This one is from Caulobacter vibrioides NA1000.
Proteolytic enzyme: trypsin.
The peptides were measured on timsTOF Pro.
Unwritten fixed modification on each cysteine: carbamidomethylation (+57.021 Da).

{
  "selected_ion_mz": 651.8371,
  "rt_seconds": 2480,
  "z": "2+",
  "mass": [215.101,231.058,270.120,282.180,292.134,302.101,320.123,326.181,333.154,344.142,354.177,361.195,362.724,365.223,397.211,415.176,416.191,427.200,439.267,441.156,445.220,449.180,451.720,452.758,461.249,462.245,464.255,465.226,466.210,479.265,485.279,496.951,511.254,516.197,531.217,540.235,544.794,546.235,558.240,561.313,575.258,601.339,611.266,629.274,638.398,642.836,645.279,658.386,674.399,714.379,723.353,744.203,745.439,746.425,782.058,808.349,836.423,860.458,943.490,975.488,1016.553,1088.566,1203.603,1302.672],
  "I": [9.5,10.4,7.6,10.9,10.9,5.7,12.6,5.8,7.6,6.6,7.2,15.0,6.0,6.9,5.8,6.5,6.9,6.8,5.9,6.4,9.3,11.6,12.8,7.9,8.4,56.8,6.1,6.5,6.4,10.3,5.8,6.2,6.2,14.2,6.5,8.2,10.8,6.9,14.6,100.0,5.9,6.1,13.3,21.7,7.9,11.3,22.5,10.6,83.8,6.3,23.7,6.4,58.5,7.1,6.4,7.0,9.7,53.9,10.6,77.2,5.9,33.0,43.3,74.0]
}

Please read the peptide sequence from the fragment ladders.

The neutral mass of the precursor (m/z 651.8371, 2+) is 1301.660 Da.

In the y series, reading runs from the C-terminus and begins at water plus a proton (19.018):
y2 361.195: +342.177 = a gap consistent with R + W
y3 462.245: +101.050 = T
y4 561.313: +99.068 = V
y5 674.399: +113.086 = L/I
y6 745.439: +71.040 = A
y7 860.458: +115.019 = D
y8 975.488: +115.030 = D
y9 1088.566: +113.078 = L/I
y10 1203.603: +115.037 = D
From the last y ion up to MH+: 99.06 = V

Start at 1.007 (a proton) and follow the b series from the N-terminus:
b2 215.101: +214.094 = a gap consistent with D + V
b 558.240: +343.139 = residues left unassigned
b 629.274: +71.034 = A

These singly charged ions give only part of the sequence: VDLDDALVT(342.177 Da). Each L may be isoleucine.

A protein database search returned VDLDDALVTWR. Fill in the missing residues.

342.177 Da is WR, whose residues add up to 342.180.
Peptide mass: 1301.662 Da (calculated).

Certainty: 0.99
Annotated peaks:
y4+	561.313
y5+	674.399
y8+	975.488
prec+	1302.672
y6+	745.439
y3+	462.245
y7+	860.458
y10+	1203.603
y9+	1088.566
b6+	629.274
y2+	361.195
b5+	558.240
b6-H2O+	611.266
prec-H2O++	642.836
y9++	544.794
b2+	215.101
y3-NH3+	445.220
b5-H2O+	540.235
int. DLD	344.142